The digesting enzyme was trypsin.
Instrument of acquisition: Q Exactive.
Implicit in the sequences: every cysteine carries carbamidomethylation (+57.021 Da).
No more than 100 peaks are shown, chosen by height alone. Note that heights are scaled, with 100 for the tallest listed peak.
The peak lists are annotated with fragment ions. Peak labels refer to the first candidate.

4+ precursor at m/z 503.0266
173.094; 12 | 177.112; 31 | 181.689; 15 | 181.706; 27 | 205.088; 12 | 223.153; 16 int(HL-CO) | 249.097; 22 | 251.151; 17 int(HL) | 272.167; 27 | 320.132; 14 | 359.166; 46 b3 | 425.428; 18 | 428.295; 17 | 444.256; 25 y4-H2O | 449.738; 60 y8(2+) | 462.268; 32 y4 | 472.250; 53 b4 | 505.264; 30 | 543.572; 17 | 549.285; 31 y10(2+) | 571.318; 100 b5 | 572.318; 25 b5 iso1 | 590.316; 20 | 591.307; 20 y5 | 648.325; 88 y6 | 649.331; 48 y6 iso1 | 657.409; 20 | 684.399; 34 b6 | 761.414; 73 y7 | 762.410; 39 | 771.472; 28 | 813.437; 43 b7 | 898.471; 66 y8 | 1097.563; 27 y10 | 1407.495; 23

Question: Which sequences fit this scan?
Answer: {"DSRLVLEVAQHLGESTVR": "firm"}

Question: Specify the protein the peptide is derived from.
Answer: ATP synthase F(1) complex catalytic subunit beta, mitochondrial (Atp5f1b, P56480), residues 92 to 109.